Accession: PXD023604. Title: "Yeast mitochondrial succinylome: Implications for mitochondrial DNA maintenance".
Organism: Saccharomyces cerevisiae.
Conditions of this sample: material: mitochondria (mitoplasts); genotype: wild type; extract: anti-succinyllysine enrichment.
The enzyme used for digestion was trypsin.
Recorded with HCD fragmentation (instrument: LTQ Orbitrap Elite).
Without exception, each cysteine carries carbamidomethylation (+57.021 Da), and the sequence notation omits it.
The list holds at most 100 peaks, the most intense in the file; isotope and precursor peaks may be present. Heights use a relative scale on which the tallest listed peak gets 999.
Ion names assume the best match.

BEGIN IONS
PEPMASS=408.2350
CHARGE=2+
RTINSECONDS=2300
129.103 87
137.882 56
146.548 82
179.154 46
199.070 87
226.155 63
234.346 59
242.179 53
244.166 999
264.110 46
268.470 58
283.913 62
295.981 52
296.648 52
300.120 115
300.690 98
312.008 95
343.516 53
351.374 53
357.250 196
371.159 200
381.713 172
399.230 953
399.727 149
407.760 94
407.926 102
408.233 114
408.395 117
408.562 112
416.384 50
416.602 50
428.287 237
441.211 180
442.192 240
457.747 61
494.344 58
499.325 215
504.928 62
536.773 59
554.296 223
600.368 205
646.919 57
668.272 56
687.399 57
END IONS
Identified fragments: 244.166 y2, 399.230 parent-H2O²⁺, 442.192 b5-NH3, 428.287 y4, 554.296 b6-H2O, 499.325 y5, 600.368 y6, 371.159 b4-NH3, 357.250 y3, 441.211 b5-H2O, 399.727 parent-NH3²⁺, 300.120 b3-NH3, 408.233 parent²⁺, 300.690 y6²⁺, 199.070 b2-NH3, 129.103 y1-H2O, 226.155 y2-H2O, 687.399 y7
What it could be:
#1 QSTAAIPK: 0.99
Mods: none
Molecular formula: C35H62N10O12
Theoretical neutral mass: 814.4549 Da
Backbone bonds with an ion: 6 of 7
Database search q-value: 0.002
Protein match: Alcohol dehydrogenase 3, mitochondrial (ADH3, P07246)
Location: 25-32
Protein's organism: Saccharomyces cerevisiae
Measured neutral mass: 814.455 Da
Order not shown by the fragments: P7-K8